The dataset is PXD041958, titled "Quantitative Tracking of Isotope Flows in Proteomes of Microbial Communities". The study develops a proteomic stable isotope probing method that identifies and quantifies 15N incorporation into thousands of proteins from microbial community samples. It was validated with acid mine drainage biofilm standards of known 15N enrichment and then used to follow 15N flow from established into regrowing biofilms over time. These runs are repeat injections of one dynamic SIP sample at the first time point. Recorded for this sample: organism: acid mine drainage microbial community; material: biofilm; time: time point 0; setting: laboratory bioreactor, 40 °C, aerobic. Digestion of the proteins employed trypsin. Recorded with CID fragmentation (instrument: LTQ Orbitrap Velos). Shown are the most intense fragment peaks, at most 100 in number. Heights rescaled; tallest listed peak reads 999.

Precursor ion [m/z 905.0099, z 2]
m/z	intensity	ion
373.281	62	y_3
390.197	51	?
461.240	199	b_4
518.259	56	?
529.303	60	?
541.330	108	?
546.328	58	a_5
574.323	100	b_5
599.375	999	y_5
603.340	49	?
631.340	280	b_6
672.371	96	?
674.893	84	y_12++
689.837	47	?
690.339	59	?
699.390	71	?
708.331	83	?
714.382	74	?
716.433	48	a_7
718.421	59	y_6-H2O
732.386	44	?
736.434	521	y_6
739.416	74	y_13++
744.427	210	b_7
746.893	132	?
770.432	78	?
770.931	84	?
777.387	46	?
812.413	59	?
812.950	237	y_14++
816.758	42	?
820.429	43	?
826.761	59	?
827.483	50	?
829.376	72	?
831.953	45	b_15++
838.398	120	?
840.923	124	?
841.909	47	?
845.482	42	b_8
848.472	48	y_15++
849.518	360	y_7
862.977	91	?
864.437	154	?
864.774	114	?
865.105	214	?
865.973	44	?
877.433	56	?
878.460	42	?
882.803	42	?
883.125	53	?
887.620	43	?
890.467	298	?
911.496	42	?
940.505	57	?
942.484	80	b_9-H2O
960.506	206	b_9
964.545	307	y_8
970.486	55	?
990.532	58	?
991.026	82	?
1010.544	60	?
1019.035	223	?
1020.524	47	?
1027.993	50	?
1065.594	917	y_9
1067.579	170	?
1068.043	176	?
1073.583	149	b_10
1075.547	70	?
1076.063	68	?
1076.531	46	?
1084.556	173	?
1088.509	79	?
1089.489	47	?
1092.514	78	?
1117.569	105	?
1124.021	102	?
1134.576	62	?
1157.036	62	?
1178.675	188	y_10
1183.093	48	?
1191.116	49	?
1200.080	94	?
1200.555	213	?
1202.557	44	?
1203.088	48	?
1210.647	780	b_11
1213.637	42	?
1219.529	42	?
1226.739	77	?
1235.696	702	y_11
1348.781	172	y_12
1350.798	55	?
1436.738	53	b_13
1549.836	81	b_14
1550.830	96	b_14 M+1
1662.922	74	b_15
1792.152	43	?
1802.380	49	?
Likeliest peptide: IAFELGITDIHPEILK [high]
Formula: C85H137N19O24 | Monoisotopic mass: 1808.0084 Da | Precursor mass error: -1.7 ppm | Explained intensity: 56% | Cleavages seen: 14 of 15 | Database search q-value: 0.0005